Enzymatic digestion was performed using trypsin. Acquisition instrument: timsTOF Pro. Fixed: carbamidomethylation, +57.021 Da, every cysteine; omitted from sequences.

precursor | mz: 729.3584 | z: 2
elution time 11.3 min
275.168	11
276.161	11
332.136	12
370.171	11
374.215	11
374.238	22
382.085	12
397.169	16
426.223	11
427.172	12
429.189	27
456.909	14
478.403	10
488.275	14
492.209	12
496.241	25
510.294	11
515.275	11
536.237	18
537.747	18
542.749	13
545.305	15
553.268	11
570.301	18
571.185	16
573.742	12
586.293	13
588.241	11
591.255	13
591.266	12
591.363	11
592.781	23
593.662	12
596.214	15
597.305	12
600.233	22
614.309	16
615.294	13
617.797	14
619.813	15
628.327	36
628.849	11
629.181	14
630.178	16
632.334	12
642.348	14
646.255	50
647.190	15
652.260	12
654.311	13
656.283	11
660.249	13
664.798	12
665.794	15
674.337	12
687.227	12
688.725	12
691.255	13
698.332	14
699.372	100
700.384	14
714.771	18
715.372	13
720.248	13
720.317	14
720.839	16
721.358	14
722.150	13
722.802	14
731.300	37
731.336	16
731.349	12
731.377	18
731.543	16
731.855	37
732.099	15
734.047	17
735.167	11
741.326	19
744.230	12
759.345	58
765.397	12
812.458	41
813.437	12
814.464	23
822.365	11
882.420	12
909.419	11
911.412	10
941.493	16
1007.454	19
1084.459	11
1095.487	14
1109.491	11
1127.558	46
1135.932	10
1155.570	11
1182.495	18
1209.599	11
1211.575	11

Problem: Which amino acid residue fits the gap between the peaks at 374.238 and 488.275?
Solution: Difference 114.037, in line with asparagine (N) (residue mass 114.043).

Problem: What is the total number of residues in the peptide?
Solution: Number of residues: 14.

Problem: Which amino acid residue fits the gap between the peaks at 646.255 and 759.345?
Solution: The interval measures 113.090 and matches leucine or isoleucine (L/I), residue mass 113.084.

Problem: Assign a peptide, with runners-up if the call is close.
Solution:
  SDKGEELGPGNVQK [99%]

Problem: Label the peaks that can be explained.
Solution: 275.168 y_2, 370.171 b_4-H2O, 374.238 y_3, 488.275 y_4, 542.749 b_11++, 545.305 y_5, 619.813 y_12-NH3++, 628.327 y_12++, 642.348 y_6, 646.255 b_6, 699.372 y_7, 720.839 parent-NH3++, 731.349 a_7, 741.326 b_7-H2O, 759.345 b_7, 812.458 y_8, 941.493 y_9, 1084.459 b_11, 1127.558 y_11

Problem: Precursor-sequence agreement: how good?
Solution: The calculated value is m/z 729.3652, and the resulting error is -9.3 ppm.

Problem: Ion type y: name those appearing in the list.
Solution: y2, y3, y4, y5, y6, y7, y8, y9, y11 and y12.